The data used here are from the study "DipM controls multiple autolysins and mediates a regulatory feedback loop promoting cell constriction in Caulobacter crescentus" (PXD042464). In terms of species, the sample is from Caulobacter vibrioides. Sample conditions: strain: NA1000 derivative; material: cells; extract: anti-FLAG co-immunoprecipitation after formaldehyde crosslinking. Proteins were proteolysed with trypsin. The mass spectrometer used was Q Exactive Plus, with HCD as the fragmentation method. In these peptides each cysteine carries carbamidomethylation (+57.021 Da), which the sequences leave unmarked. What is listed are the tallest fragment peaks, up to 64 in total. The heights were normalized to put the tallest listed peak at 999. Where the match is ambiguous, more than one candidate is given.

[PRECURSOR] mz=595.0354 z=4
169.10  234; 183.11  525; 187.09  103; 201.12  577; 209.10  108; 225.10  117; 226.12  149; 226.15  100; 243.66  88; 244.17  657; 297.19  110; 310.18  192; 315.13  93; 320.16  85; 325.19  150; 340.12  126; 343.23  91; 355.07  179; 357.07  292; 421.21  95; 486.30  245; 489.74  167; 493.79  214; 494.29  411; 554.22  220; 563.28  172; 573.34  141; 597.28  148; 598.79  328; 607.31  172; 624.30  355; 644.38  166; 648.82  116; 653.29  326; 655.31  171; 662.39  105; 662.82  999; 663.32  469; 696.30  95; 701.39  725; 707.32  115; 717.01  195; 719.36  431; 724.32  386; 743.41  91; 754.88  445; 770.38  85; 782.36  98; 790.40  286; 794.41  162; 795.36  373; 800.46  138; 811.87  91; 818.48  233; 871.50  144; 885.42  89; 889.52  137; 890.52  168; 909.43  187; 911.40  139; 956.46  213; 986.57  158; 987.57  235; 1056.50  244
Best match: EVWDRNEAIAHFDGIGEQYK - fairly high
Modifications: none
Precursor error: -0.4 ppm
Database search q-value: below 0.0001
Precursor neutral mass: 2376.112 Da
Interpreted peaks: 201.12 a2+; 310.18 y2+; 421.21 y3-NH3+; 597.28 y10++; 624.30 y5+; 717.01 y18+++; 782.36 b6-H2O+; 794.41 y7+; 811.87 b14-H2O++; 909.43 y8+; 911.40 b7-H2O+; 1056.50 y9+
Probably mixed in: LRDADAAAGHFAQIAAVGASPITR (4+), giving 486.30 y4+; 573.34 y5+; 644.38 y6+; 701.39 y7+; 800.46 y8+; 871.50 y9+